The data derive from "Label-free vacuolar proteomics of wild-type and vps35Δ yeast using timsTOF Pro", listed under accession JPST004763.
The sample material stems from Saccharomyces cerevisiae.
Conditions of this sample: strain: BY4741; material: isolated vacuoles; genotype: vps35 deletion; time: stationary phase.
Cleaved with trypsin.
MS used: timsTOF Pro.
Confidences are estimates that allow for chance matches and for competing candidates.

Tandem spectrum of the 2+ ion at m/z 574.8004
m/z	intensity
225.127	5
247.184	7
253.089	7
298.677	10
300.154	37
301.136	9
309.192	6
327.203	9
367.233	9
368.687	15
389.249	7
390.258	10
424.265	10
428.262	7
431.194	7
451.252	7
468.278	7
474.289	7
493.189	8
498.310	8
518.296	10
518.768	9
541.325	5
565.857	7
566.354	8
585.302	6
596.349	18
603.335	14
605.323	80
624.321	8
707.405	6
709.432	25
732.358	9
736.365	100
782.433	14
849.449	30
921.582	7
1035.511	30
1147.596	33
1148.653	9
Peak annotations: y_6 at 736.37, y_5 at 605.32, b_3 at 300.15, y_9 at 1035.51, y_7 at 849.45, y_6²⁺ at 368.69, y_4 at 518.30, y_3 at 389.25, GELM internal at 431.19
Candidate: LGELMSELTR
Estimated probability: 99%
Next best: nothing close
Modified residues: none
Precursor error: -3.9 ppm
Matched intensity: 51%
Bonds covered: 6 of 9
Precursor neutral mass: 1147.586 Da